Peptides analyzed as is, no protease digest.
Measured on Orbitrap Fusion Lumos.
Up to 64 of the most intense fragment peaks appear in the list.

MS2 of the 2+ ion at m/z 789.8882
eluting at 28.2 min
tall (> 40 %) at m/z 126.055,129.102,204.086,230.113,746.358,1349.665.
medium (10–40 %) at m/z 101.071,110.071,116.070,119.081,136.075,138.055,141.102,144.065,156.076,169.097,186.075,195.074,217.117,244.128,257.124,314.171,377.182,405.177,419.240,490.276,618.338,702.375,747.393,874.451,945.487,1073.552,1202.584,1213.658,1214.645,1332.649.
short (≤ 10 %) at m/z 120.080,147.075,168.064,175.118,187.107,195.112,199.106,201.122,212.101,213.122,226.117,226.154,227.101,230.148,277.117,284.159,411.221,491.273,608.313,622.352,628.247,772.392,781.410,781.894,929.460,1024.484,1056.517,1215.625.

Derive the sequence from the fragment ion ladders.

A neutral mass of 1577.762 Da follows from the precursor at m/z 789.8882 with charge 2+.

y ladder as read from the C-terminus, with water plus a proton (19.018) as the base:
y(n) 419.240: +400.222 = a gap of unknown composition
y(n) 490.276: +71.036 = A
y(n) 618.338: +128.062 = Q
y(n) 874.451: +256.113 = perhaps Q + Q
y(n) 945.487: +71.036 = A
y(n) 1073.552: +128.065 = Q
y(n) 1202.584: +129.032 = E
y(n) 1349.665: +147.081 = F
End of the y ladder to MH+: 229.10 = tentatively Q + T, order unknown

Reading the b ions from the N-terminus, with a proton (1.007) as the start:
b2 230.113: +229.106 = tentatively Q + T, order unknown
b3 377.182: +147.069 = F

Partial sequence: <229.106>FEQA<256.113>QA<400.222>.

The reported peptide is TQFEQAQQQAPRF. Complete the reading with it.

TQ accounts for the 229.106 gap (calc. 229.106).
QQ accounts for the 256.113 gap (calc. 256.117).
PRF accounts for the 400.222 gap (calc. 400.222).
Its calculated mass is 1577.759 Da, and the precursor gives 1577.762.

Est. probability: 0.99
Peak annotations:
230.113: b2
1349.665: y11
419.240: y3
1202.584: y10
945.487: y8
1073.552: y9
490.276: y4
874.451: y7
618.338: y5
377.182: b3
101.071: Q immonium
1332.649: y11-NH3
405.177: internal QFE
1056.517: y9-NH3
120.080: F immonium
212.101: b2-H2O